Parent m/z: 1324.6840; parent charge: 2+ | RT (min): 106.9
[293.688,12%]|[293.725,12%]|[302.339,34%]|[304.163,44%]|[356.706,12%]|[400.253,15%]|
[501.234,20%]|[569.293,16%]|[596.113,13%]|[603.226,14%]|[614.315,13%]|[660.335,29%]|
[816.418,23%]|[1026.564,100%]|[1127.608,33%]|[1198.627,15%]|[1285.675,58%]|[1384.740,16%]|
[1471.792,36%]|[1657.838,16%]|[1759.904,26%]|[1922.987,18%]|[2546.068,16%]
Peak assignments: [(1026.564, "y9"), (1285.675, "y12"), (304.163, "y2"), (1471.792, "y14"), (1127.608, "y10"), (660.335, "y5"), (816.418, "y7"), (1384.740, "y13"), (1657.838, "y15"), (1198.627, "y11"), (614.315, "b6")]
Best match: LLSGDQIYTWSVSATPIGVLQDER [good]
Modified residues: none
Error: +1.5 ppm
Backbone bonds with an ion: 11 of 23
Residues the ladder does not order: L1-Q6, I7-T9, P16-I17, G18-V19, L20-D22, E23-R24

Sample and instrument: The biological material was derived from Saccharomyces cerevisiae. Complexome profiling of yeast mitochondria: digitonin-solubilised mitochondrial protein assemblies were separated by blue native gel electrophoresis, the gel lane was cryo-sliced into 0.3 mm slices and each slice was analysed by quantitative LC-MS to build abundance-mass profiles for the mitochondrial proteome. The profiles were used to find assemblies and quality-control factors at the protein import gate. Sample conditions: material: isolated mitochondria; extract: digitonin-solubilised protein complexes, blue native gel slice; fraction: gel slice 113. Digestion: trypsin. Data acquired on Orbitrap Exploris 480.